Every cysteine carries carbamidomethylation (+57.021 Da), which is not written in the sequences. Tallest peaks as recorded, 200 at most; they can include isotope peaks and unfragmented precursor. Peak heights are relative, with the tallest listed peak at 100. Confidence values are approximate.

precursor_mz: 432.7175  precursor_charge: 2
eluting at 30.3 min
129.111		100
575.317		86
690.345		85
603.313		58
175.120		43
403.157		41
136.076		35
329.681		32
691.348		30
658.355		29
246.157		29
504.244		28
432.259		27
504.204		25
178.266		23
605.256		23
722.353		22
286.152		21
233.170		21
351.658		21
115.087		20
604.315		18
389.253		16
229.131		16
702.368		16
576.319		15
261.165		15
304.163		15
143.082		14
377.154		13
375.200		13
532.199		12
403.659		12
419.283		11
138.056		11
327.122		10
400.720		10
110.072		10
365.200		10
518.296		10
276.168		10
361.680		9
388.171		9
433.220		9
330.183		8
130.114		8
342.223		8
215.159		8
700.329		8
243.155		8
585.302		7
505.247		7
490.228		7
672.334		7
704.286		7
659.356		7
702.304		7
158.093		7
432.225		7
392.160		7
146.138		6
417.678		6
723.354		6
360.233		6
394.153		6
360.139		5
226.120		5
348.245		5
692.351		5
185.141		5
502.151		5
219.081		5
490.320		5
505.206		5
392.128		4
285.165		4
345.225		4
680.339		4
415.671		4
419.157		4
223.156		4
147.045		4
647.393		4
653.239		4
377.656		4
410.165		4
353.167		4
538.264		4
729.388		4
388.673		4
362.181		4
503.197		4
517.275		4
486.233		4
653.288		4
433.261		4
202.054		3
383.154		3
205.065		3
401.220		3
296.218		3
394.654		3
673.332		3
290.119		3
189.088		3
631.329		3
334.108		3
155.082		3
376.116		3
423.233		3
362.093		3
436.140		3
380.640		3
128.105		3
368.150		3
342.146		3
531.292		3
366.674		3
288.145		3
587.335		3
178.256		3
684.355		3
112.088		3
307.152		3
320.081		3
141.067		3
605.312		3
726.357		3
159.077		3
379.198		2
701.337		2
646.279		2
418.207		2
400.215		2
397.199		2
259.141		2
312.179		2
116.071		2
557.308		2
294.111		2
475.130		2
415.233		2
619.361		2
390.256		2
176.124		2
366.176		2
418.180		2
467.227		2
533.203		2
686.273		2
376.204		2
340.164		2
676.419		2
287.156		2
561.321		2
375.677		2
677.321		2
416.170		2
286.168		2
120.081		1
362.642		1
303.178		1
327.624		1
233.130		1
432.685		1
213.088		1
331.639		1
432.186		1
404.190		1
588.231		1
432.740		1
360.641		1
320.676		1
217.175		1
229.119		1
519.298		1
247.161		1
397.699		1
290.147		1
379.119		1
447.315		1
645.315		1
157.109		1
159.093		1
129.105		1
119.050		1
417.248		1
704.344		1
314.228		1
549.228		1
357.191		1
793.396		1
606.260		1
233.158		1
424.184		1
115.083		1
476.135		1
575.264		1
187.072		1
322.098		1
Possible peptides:
1. AAM(+15.99)GELTR 99%
Mods: oxidation on M3; Precursor error: +3.9 ppm; Explained intensity: 25%; Cleavages seen: 7 of 7; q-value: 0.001; Protein's organism: Rhizobium etli; Neutral mass: 863.420 Da
Marked peaks: Imm-R-NH3 at 112.088; a_2 at 115.087; b_2 at 143.082; y_1-H2O at 157.109; y_1-NH3 at 158.093; y_1 at 175.120; y_1+i at 176.124; b_3-CH4SO at 226.120; y_2-NH3 at 259.141; y_2 at 276.168; b_3 at 290.119; y_6-CH4SO^2 at 329.681; y_6-CH4SO^2+i at 330.183; y_6-NH3^2 at 353.167; y_6^2 at 361.680; y_6^2+i at 362.181; y_7-CH4SO^2 at 365.200; y_3 at 389.253; y_3+i at 390.256; y_7^2 at 397.199; y_7^2+i at 397.699; prec-CH4SO^2 at 400.720; prec-CH4SO^2+i at 401.220; y_4 at 518.296; y_4+i at 519.298; y_5-H2O at 557.308; y_5 at 575.317; y_5+i at 576.319; y_6-CH4SO at 658.355; y_6-CH4SO+i at 659.356; y_6-H2O at 704.344; y_6 at 722.353; y_6+i at 723.354; y_7-CH4SO at 729.388; y_7 at 793.396

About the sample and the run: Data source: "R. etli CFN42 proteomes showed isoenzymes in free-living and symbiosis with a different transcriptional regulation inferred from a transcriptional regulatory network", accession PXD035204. Source organism: Rhizobium etli CFN 42. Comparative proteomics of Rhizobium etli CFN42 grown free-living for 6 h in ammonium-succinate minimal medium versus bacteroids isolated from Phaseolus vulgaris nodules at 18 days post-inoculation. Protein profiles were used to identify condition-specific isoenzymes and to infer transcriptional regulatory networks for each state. Sample details: strain: CFN42; material: bacteroids from root nodules; setting: symbiosis with Phaseolus vulgaris; time: 18 days post-inoculation. Proteins were proteolysed with trypsin. These are HCD spectra acquired on LTQ.